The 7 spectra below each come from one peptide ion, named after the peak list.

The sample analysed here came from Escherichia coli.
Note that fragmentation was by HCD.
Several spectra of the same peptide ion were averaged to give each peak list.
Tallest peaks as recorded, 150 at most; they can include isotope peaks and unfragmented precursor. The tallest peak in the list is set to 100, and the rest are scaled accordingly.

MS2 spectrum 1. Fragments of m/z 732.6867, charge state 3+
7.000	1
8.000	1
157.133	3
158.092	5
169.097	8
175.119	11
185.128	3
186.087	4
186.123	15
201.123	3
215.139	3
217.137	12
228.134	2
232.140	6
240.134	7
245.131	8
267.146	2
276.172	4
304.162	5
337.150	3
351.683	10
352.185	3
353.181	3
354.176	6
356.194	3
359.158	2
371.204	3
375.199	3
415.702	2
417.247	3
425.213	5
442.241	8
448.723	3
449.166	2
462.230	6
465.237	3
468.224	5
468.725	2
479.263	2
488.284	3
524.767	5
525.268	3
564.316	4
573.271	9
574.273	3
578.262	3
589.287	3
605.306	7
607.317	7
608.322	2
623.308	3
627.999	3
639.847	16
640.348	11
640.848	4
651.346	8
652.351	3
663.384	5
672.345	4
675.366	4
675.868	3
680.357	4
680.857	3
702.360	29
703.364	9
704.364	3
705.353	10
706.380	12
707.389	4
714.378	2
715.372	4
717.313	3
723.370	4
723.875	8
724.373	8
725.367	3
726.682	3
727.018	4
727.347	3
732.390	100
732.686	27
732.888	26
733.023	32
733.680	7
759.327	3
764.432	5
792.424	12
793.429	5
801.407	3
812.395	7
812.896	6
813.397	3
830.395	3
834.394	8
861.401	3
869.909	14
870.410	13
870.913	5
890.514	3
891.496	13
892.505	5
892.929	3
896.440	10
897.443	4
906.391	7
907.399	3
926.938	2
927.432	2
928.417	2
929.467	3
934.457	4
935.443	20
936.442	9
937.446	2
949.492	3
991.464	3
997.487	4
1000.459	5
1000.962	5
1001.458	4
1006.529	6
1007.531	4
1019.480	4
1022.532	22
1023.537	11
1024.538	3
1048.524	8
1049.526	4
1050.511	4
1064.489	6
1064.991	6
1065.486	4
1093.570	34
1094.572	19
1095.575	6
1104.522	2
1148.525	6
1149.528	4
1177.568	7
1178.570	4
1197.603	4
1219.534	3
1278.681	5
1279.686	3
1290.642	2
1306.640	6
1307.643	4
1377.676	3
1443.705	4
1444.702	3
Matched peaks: 175.12 = y_1+ +R, 232.14 = y_2+ +G, 462.23 = y_4+ +TE, 705.35 = y_6+ +KD, 353.18 = y_6++, 834.39 = y_7+ +E, 935.44 = y_8+ +T, 468.22 = y_8++, 1048.52 = y_9+ +I, 524.77 = y_9++, 1177.57 = y_10+ +E, 589.29 = y_10++, 1290.64 = y_11+ +I, 812.40 = y_14++ +GEF, 869.91 = y_15++ +N[Deamidated], 573.27 = b_5+, 759.33 = b_7+ +GE, 906.39 = b_8+ +F, 1019.48 = b_9+ +I, 1148.53 = b_10+ +E, 158.09 = y_1-NH3+, 861.40 = y_15-NH3++, 726.68 = p-H2O+++, 732.69 = p+++, 449.17 = N[Deamidated]GEF internal, 468.73 = y_8++ isotope, 525.27 = y_9++ isotope, 574.27 = b_5+ isotope, 727.02 = p-H2O+++ isotope, 727.35 = p-H2O+++ 2nd isotope, 733.02 = p+++ isotope, 812.90 = y_14++ isotope, 813.40 = y_14++ 2nd isotope, 870.41 = y_15++ isotope, 870.91 = y_15++ 2nd isotope, 907.40 = b_8+ isotope, 936.44 = y_8+ isotope, 937.45 = y_8+ 2nd isotope, 1049.53 = y_9+ isotope, 1149.53 = b_10+ isotope, 1178.57 = y_10+ isotope
Possible sequences:
1. Q[Gln->pyro-Glu]AFKN[Deamidated]GEFIEITEKDTEGR (99%)

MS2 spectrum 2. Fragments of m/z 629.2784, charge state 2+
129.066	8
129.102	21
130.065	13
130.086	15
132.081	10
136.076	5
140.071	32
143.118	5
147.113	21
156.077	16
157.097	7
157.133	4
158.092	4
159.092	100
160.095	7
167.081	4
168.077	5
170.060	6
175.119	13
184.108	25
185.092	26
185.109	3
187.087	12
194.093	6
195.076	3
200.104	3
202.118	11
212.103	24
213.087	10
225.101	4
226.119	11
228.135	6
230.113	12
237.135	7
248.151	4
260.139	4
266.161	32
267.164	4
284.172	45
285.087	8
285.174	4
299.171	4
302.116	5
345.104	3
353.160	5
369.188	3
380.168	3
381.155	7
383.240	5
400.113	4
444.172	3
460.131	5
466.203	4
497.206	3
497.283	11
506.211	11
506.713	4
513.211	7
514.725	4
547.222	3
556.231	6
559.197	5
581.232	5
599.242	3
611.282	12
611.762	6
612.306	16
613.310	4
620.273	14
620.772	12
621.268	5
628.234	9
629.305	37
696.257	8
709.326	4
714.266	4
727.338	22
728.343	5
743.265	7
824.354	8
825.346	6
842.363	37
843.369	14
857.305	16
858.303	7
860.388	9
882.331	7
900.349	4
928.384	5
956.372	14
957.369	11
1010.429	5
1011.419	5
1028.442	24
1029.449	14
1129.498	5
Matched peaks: 147.11 = y_1+ +K, 284.17 = y_2+ +H, 383.24 = y_3+ +V, 497.28 = y_4+ +N, 612.31 = y_5+ +D, 727.34 = y_6+ +D, 842.36 = y_7+ +D, 1028.44 = y_8+ +W, 514.73 = y_8++, 1129.50 = y_9+ +T, 230.11 = b_2+ +QT, 556.23 = b_9++, 129.10 = y_1-H2O+, 130.09 = y_1-NH3+, 266.16 = y_2-H2O+, 709.33 = y_6-H2O+, 824.35 = y_7-H2O+, 1010.43 = y_8-H2O+, 1011.42 = y_8-NH3+, 506.21 = y_8-NH3++, 212.10 = b_2-H2O+, 213.09 = b_2-NH3+, 513.21 = b_4-H2O+, 743.27 = b_6-H2O+, 857.31 = b_7-H2O+, 956.37 = b_8-H2O+, 547.22 = b_9-H2O++, 202.12 = a_2+, 620.27 = p-H2O++, 237.14 = VH internal, 302.12 = WD internal, 345.10 = DDN internal, 444.17 = DDNV internal, 460.13 = DDDN internal, 466.20 = DNVH internal, 159.09 = immonium W, 160.10 = immonium W isotope, 267.16 = y_2-H2O+ isotope, 285.17 = y_2+ isotope, 506.71 = y_8-NH3++ isotope, 613.31 = y_5+ isotope, 620.77 = p-H2O++ isotope, 621.27 = p-H2O++ 2nd isotope, 728.34 = y_6+ isotope, 825.35 = y_7-H2O+ isotope, 843.37 = y_7+ isotope, 858.30 = b_7-H2O+ isotope, 957.37 = b_8-H2O+ isotope, 1029.45 = y_8+ isotope
Possible sequences:
1. QTWDDDNVHK (99%)

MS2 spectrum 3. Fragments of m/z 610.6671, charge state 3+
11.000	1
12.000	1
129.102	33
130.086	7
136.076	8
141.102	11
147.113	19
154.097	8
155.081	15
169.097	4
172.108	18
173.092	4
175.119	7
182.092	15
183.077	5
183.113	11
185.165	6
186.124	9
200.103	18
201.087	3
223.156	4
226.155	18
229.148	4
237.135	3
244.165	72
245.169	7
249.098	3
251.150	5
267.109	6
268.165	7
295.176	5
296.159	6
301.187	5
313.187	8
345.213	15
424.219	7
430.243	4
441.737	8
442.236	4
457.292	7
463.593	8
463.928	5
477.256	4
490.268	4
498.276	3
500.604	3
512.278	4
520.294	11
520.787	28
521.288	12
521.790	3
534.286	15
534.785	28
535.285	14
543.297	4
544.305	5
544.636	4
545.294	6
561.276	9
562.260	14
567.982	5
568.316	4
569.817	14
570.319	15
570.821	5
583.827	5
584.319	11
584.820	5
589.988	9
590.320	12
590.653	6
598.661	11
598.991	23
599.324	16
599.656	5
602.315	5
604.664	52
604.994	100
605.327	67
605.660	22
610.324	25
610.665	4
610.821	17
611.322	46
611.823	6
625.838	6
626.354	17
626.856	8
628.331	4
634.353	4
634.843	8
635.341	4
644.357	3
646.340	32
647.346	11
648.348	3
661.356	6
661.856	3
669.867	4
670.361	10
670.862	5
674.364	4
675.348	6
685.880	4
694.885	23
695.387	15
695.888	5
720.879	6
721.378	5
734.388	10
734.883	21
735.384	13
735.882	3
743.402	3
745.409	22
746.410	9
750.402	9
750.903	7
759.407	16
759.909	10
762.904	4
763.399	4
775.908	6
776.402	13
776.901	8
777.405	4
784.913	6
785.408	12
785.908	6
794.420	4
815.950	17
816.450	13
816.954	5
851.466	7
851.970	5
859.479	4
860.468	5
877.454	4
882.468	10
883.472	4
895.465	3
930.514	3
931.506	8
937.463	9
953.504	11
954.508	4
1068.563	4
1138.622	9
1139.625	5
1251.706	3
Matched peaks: 301.19 = y_3+ +PKG, 602.32 = y_6+ +AET, 1138.62 = y_11+, 569.82 = y_11++, 1251.71 = y_12+ +I, 626.35 = y_12++, 694.89 = y_13++ +H, 759.41 = y_14++ +E, 815.95 = y_15++ +I, 544.31 = y_15+++, 851.47 = y_16++ +A, 567.98 = y_16+++, 200.10 = b_2+ +QA, 313.19 = b_3+ +I, 186.12 = y_2-H2O+, 785.41 = y_8-NH3+, 685.88 = y_13-H2O++, 750.40 = y_14-H2O++, 182.09 = b_2-H2O+, 183.08 = b_2-NH3+, 295.18 = b_3-H2O+, 296.16 = b_3-NH3+, 424.22 = b_4-H2O+, 561.28 = b_5-H2O+, 562.26 = b_5-NH3+, 674.36 = b_6-H2O+, 675.35 = b_6-NH3+, 172.11 = a_2+, 604.66 = p-H2O+++, 604.99 = p-NH3+++, 610.67 = p+++, 544.64 = y_15+++ isotope, 568.32 = y_16+++ isotope, 570.32 = y_11++ isotope, 570.82 = y_11++ 2nd isotope, 605.33 = p-NH3+++ isotope, 605.66 = p-NH3+++ 2nd isotope, 626.86 = y_12++ isotope, 695.39 = y_13++ isotope, 695.89 = y_13++ 2nd isotope, 750.90 = y_14-H2O++ isotope, 759.91 = y_14++ isotope, 816.45 = y_15++ isotope, 816.95 = y_15++ 2nd isotope, 851.97 = y_16++ isotope, 1139.63 = y_11+ isotope
Possible sequences:
1. QAIEHIKAHVTAETPKG (99%)

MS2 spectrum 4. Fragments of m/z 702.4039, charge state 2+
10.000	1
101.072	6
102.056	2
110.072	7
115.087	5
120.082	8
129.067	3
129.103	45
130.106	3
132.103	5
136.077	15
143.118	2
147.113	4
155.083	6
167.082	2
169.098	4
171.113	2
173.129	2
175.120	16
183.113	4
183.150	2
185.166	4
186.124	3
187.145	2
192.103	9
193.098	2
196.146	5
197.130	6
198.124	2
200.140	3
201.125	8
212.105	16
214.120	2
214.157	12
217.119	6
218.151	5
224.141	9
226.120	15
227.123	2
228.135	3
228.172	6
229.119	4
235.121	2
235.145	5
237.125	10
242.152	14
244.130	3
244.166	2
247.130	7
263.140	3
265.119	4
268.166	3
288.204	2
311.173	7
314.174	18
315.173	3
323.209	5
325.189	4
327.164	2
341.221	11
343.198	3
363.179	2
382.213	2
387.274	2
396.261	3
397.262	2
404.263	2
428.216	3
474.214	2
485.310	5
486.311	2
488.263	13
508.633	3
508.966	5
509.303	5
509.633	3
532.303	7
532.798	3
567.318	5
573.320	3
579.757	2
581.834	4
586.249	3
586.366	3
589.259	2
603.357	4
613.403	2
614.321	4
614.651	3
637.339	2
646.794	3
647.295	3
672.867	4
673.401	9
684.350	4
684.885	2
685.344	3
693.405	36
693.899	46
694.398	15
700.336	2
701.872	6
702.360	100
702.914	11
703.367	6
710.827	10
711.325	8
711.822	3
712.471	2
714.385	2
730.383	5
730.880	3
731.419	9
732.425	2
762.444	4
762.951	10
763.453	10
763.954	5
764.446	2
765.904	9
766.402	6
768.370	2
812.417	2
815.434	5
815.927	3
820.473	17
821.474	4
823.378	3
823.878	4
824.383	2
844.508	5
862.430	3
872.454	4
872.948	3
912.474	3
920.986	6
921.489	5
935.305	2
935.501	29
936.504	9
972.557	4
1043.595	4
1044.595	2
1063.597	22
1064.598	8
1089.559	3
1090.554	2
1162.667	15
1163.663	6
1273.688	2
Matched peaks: 175.12 = y_1+ +R, 288.20 = y_2+ +L, 387.27 = y_3+ +V, 586.37 = y_5+ +AQ, 673.40 = y_6+ +S, 820.47 = y_7+ +F, 935.50 = y_8+ +D, 1063.60 = y_9+ +K, 532.30 = y_9++, 1162.67 = y_10+ +V, 581.83 = y_10++, 242.15 = b_2+ +QL, 341.22 = b_3+ +V, 731.42 = b_6+ +KDF, 573.32 = y_10-NH3++, 224.14 = b_2-H2O+, 323.21 = b_3-H2O+, 567.32 = b_5-NH3+, 714.39 = b_6-NH3+, 872.45 = b_8-NH3+, 101.07 = a_1+, 214.16 = a_2+, 693.41 = p-H2O++, 693.90 = p-NH3++, 200.14 = QV-CO internal, 228.14 = QV internal, 228.17 = VK internal, 244.13 = KD internal, 343.20 = VKD internal, 120.08 = immonium F, 532.80 = y_9++ isotope, 694.40 = p-NH3++ isotope, 732.43 = b_6+ isotope, 821.47 = y_7+ isotope, 936.50 = y_8+ isotope, 1064.60 = y_9+ isotope, 1163.66 = y_10+ isotope
Possible sequences:
1. QLVKDFSAQVLR (99%)

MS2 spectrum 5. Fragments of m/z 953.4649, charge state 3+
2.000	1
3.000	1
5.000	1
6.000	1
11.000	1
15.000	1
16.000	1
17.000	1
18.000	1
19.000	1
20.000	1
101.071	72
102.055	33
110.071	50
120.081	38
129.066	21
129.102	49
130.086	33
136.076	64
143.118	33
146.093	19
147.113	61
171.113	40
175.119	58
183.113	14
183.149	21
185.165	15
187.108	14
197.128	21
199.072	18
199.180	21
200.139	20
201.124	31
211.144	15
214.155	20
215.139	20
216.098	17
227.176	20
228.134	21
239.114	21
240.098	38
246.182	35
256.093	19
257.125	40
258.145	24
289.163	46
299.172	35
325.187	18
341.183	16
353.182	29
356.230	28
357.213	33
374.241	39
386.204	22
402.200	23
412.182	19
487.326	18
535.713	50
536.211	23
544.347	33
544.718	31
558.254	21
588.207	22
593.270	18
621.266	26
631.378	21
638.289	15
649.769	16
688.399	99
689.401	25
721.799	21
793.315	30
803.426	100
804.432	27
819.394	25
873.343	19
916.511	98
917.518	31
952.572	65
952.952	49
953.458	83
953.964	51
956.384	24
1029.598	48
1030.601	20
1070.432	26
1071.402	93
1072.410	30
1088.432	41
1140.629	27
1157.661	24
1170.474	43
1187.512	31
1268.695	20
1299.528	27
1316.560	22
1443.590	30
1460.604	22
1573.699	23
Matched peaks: 147.11 = y_1+ +K, 246.18 = y_2+ +V, 374.24 = y_3+ +Q, 487.33 = y_4+ +L, 544.35 = y_5+ +G, 631.38 = y_6+ +S, 688.40 = y_7+ +G, 803.43 = y_8+ +D, 916.51 = y_9+ +L, 1029.60 = y_10+ +L, 1157.66 = y_11+ +Q, 216.10 = b_2+ +QS, 638.29 = b_6+, 1088.43 = b_10+, 544.72 = b_10++, 1460.60 = b_14+, 129.10 = y_1-H2O+, 130.09 = y_1-NH3+, 356.23 = y_3-H2O+, 357.21 = y_3-NH3+, 1140.63 = y_11-NH3+, 1268.70 = y_12-NH3+, 199.07 = b_2-NH3+, 621.27 = b_6-NH3+, 793.32 = b_8-NH3+, 956.38 = b_9-NH3+, 1071.40 = b_10-NH3+, 535.71 = b_10-H2O++, 1170.47 = b_11-NH3+, 1299.53 = b_12-NH3+, 649.77 = b_12-H2O++, 721.80 = b_14-H2O++, 101.07 = a_1+, 953.46 = p+++, 143.12 = GL-CO internal, 171.11 = GL internal, 199.18 = LL-CO internal, 200.14 = QV-CO internal, 227.18 = LL internal, 228.13 = QV internal, 257.13 = QQ internal, 258.15 = SGL internal, 299.17 = GLQ internal, 386.20 = SGLQ internal, 102.06 = immonium E, 110.07 = immonium H, 136.08 = immonium Y, 536.21 = b_10-H2O++ isotope, 689.40 = y_7+ isotope, 804.43 = y_8+ isotope, 917.52 = y_9+ isotope, 1030.60 = y_10+ isotope, 1072.41 = b_10-NH3+ isotope
Possible sequences:
1. QSN[Deamidated]GLHGDYDVESGLQQLLDGSGLQVK (99%)

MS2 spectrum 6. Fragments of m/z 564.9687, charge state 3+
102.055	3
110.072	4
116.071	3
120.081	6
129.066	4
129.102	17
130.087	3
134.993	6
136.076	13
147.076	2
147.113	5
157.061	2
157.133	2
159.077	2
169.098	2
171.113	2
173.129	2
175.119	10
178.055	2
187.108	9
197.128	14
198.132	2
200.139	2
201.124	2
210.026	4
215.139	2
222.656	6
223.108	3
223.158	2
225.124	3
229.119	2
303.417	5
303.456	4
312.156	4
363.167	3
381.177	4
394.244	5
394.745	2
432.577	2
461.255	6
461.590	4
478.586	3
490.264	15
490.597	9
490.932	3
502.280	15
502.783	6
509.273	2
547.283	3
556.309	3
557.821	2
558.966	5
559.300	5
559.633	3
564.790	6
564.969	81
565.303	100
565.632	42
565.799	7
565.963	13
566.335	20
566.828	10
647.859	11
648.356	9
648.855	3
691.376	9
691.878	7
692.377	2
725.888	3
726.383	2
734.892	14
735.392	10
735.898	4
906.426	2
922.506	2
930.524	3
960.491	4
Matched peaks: 175.12 = y_1+ +R, 222.66 = y_3++ +LR, 394.24 = y_6++ +ITE, 502.28 = y_8++ +SE, 647.86 = y_10++ +YK, 691.38 = y_11++ +S, 461.26 = y_11+++, 734.89 = y_12++ +S, 490.26 = y_12+++, 225.12 = b_2+ +Q[Gln->pyro-Glu]I, 312.16 = b_3+ +S, 906.43 = b_8+, 557.82 = y_9-NH3++, 725.89 = y_12-H2O++, 381.18 = b_4-H2O+, 197.13 = a_2+, 558.97 = p-H2O+++, 564.97 = p+++, 173.13 = IS-CO internal, 201.12 = IS internal, 215.14 = IT internal, 102.06 = immonium E, 136.08 = immonium Y, 198.13 = a_2+ isotope, 223.16 = y_3++ isotope, 394.75 = y_6++ isotope, 461.59 = y_11+++ isotope, 490.60 = y_12+++ isotope, 490.93 = y_12+++ 2nd isotope, 502.78 = y_8++ isotope, 559.30 = p-H2O+++ isotope, 559.63 = p-H2O+++ 2nd isotope, 565.30 = p+++ isotope, 565.63 = p+++ 2nd isotope, 565.96 = p+++ 3rd isotope, 648.36 = y_10++ isotope, 648.86 = y_10++ 2nd isotope, 691.88 = y_11++ isotope, 692.38 = y_11++ 2nd isotope, 726.38 = y_12-H2O++ isotope, 735.39 = y_12++ isotope, 735.90 = y_12++ 2nd isotope
Possible sequences:
1. Q[Gln->pyro-Glu]ISSYKSEITELRR (99%)

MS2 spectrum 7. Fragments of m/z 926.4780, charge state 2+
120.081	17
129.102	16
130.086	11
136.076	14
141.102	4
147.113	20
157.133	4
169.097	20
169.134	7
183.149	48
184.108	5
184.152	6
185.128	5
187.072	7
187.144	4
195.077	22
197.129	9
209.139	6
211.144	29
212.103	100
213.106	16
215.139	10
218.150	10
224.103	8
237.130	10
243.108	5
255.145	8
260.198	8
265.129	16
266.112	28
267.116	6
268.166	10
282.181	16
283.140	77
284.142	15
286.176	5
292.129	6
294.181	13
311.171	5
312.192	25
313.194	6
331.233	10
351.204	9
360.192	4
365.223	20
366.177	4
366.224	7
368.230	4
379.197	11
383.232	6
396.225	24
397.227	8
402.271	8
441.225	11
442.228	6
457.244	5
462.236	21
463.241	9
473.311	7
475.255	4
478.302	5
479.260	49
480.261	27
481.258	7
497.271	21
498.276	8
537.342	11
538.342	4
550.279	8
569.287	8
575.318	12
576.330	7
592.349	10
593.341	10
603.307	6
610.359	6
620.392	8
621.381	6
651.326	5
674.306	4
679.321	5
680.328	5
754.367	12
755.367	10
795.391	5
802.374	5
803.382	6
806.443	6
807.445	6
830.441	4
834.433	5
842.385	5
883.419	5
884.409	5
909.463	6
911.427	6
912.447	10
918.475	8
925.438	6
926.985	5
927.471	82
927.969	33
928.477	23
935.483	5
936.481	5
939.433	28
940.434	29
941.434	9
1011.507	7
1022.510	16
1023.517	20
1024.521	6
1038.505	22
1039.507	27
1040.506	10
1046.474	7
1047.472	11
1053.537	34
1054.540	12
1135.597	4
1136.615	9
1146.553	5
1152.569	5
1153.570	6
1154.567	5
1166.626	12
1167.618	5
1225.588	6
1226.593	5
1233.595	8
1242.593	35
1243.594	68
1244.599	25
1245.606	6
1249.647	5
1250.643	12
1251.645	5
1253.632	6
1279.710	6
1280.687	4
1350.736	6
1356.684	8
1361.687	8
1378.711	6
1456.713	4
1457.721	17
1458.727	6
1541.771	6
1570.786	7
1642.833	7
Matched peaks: 147.11 = y_1+ +K, 260.20 = y_2+ +L, 331.23 = y_3+ +A, 402.27 = y_4+ +A, 473.31 = y_5+ +A, 620.39 = y_6+ +F, 806.44 = y_8+ +AD, 935.48 = y_9+ +E, 1022.51 = y_10+ +S, 1135.60 = y_11+ +L, 1249.65 = y_12+ +N, 211.14 = b_2+ +PI, 312.19 = b_3+ +T, 475.26 = b_4+ +Y, 603.31 = b_5+ +Q, 830.44 = b_7+ +NL, 129.10 = y_1-H2O+, 130.09 = y_1-NH3+, 918.48 = y_9-NH3+, 294.18 = b_3-H2O+, 457.24 = b_4-H2O+, 183.15 = a_2+, 575.32 = a_5+, 120.08 = immonium F, 136.08 = immonium Y, 184.15 = a_2+ isotope, 313.19 = b_3+ isotope, 576.33 = a_5+ isotope, 807.45 = y_8+ isotope, 936.48 = y_9+ isotope, 1023.52 = y_10+ isotope, 1024.52 = y_10+ 2nd isotope
Possible sequences:
1. PITYQNLSEADFAAALK (99%)